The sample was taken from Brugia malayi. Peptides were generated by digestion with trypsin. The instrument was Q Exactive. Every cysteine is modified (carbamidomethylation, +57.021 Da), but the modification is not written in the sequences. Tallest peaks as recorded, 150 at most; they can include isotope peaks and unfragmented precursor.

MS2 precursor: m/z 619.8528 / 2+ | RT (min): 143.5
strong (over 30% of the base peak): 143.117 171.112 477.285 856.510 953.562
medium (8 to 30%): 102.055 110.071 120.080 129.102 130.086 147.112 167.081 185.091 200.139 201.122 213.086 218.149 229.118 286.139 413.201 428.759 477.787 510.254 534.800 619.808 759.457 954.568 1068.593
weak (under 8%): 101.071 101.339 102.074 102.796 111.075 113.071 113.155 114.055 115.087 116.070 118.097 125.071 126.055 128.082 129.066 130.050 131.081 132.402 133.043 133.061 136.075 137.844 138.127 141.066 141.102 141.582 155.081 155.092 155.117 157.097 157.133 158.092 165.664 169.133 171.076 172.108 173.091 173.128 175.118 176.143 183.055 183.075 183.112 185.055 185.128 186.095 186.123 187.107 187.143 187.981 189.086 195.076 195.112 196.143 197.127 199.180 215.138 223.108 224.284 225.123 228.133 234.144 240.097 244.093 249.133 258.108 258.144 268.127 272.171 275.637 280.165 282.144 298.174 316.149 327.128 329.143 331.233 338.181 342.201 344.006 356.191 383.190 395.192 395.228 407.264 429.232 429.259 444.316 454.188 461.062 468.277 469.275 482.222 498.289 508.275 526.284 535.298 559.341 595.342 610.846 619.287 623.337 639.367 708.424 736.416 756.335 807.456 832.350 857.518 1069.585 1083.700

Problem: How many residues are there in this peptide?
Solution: It has 12 residues.

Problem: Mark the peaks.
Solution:
ion	m/z
y1 +K	147.112
y2 +A	218.149
y3 +L	331.233
y4 +L	444.316
y5 +D	559.341
y7 +SL	759.457
y8 +P	856.510
y8++	428.759
y9 +P	953.562
y9++	477.285
y10 +D	1068.593
y10++	534.800
b2 +GI	171.112
b3 +D	286.139
b4 +P	383.190
y1-H2O	129.102
y1-NH3	130.086
y2-H2O	200.139
y2-NH3	201.122
y9-H2O++	468.277
y10-NH3++	526.284
b3-H2O	268.127
a2	143.117
a3	258.144
precursor-H2O++	610.846
int PS-CO	157.097
int LA-CO	157.133
int PS-H2O	167.081
int PS	185.091
int LA	185.128
int PP	195.112
int DP	213.086
int ID	229.118
int PSL-H2O	280.165
int PPS	282.144
int PSL	298.174
int SLD	316.149
int LDL	342.201
int PPSL	395.228
int PSLD	413.201
int SLDL	429.232
int PPSLD	510.254
int PPSLDL	623.337
int PSLDLL	639.367
int PS isotope	186.095
y8++ isotope	429.259
y9++ isotope	477.787
y10++ isotope	535.298
y8 isotope	857.518
y9 isotope	954.568

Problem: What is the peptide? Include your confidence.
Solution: GIDPPSLDLLAK
ID confidence: 99%

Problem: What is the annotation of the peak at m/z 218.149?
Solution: The signal at m/z 218.149 corresponds to y2, namely the last 2 residues (AK), charge 1+.

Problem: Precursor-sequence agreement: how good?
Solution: The expected m/z is 619.8532, making the error -0.6 ppm.

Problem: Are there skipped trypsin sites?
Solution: It has none.